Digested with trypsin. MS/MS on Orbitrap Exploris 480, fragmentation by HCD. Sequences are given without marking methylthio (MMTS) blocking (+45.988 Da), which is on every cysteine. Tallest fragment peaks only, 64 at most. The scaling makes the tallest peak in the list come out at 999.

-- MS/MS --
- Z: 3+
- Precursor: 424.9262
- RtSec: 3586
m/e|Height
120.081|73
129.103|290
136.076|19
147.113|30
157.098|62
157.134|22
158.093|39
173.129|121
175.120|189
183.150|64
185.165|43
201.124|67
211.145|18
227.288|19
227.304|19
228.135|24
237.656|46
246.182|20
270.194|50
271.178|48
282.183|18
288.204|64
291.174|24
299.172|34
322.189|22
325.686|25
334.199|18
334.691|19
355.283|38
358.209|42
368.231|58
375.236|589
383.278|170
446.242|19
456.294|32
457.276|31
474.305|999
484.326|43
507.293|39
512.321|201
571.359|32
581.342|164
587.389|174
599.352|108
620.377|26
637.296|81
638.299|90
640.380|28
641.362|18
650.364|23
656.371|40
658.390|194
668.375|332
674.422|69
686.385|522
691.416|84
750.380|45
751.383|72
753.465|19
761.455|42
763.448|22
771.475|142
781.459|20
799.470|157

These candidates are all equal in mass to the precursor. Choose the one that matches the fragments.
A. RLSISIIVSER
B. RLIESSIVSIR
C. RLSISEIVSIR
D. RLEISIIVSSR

B: RLIESSIVSIR.

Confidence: 0.99
Fragment assignments: 474.31 -> y4 | 375.24 -> y3 | 686.39 -> b6 | 668.38 -> b6-H2O | 512.32 -> b4 | 658.39 -> a6 | 175.12 -> y1 | 587.39 -> y5 | 383.28 -> b3 | 581.34 -> b5-H2O | 799.47 -> b7 | 771.48 -> a7 | 173.13 -> int(SI-CO) | 599.35 -> b5 | 674.42 -> y6 | 201.12 -> int(SI) | 288.20 -> y2 | 270.19 -> b2 | 271.18 -> y2-NH3 | 237.66 -> y4 2+ | 484.33 -> a4 | 761.46 -> y7 | 358.21 -> y3-NH3 | 158.09 -> y1-NH3 | 355.28 -> a3 | 571.36 -> a5 | 456.29 -> y4-H2O | 457.28 -> y4-NH3 | 291.17 -> b5-H2O 2+ | 781.46 -> b7-H2O | 334.69 -> b6-H2O 2+